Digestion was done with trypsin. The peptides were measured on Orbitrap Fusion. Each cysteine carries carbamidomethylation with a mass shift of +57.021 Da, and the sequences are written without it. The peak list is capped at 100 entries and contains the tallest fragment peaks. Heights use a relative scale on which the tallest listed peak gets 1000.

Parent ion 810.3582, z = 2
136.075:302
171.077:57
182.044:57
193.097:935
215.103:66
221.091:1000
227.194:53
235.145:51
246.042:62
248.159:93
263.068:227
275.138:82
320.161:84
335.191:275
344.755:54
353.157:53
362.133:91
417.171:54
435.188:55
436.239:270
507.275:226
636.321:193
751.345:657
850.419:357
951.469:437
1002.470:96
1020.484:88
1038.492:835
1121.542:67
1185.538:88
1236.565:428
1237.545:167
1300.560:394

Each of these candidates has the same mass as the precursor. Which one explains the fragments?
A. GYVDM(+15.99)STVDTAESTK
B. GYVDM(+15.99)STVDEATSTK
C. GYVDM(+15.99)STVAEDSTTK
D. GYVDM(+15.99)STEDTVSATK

Candidate B.

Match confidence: 99%
Annotated peaks:
b2 221.091
a2 193.097
y10 1038.492
y7 751.345
y9 951.469
y12-64 1236.565
y12 1300.560
y8 850.419
Y immonium 136.075
y3 335.191
y4 436.239
int DM(+15.99) 263.068
y5 507.275
y6 636.321
y2 248.159
y10-18 1020.484
y11 1185.538
b3 320.161
int VD 215.103
b4 435.188
b4-18 417.171